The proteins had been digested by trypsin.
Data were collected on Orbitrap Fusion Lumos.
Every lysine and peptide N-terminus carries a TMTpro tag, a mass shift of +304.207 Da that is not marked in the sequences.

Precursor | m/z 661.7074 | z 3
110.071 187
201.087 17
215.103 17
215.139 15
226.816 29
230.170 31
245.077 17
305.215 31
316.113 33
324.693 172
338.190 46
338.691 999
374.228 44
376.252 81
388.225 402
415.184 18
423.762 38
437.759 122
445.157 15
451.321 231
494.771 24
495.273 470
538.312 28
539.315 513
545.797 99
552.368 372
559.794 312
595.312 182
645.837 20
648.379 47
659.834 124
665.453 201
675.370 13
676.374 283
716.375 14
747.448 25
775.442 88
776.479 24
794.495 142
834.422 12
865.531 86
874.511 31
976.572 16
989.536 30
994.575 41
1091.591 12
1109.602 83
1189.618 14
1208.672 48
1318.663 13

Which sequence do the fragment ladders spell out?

The uncharged mass of the precursor at m/z 661.7074 (3+) is 1982.100 Da.

y series | from C-terminus | start H2O + H+ (19.018):
y1 451.321: +432.303 = K(+304.21)
y2 552.368: +101.047 = T
y3 665.453: +113.085 = L/I
y4 794.495: +129.042 = E
y5 865.531: +71.036 = A
y6 994.575: +129.044 = E
y7 1109.602: +115.027 = D
y8 1208.672: +99.070 = V
Step from the final y ion to the whole peptide (MH+): 774.44 = a gap of unknown composition

b series, read from the N-terminus, starting from a proton (1.007):
b1 376.252: +375.245 = A with the terminal +304.21
b2 539.315: +163.063 = Y
b3 676.374: +137.059 = H
b4 775.442: +99.068 = V
b5 874.511: +99.069 = V
b6 989.536: +115.025 = D
b8 1189.618: +200.082 = tentatively A + E, order unknown
b9 1318.663: +129.045 = E
Spacing between the final b ion and MH+ minus water: 646.43 = a gap of unknown composition

The peptide assignment is AYHVVDEAELTK, for which the calculated mass is 1982.097 Da. Caveat: nothing in these steps tells L from I.

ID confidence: secure, 99%
Marked peaks:
y1 +K	451.321
y2 +T	552.368
y3 +L	665.453
y4 +E	794.495
y5 +A	865.531
y6 +E	994.575
y7 +D	1109.602
y8 +V	1208.672
b1 +A	376.252
b2 +Y	539.315
b3 +H	676.374
b3++	338.691
b4 +V	775.442
b4++	388.225
b5 +V	874.511
b5++	437.759
b6 +D	989.536
b6++	495.273
b7++ +E	559.794
b8 +A	1189.618
b8++	595.312
b9 +E	1318.663
b9++	659.834
b10++ +L	716.375
y4-H2O	776.479
y6-H2O	976.572
y7-H2O	1091.591
a3	648.379
a4	747.448
int EA	201.087
int VD	215.103
int LT	215.139
int DE	245.077
int DEA	316.113
int VDEA	415.184
int DEAE	445.157
Imm-H	110.071
tag ion	305.215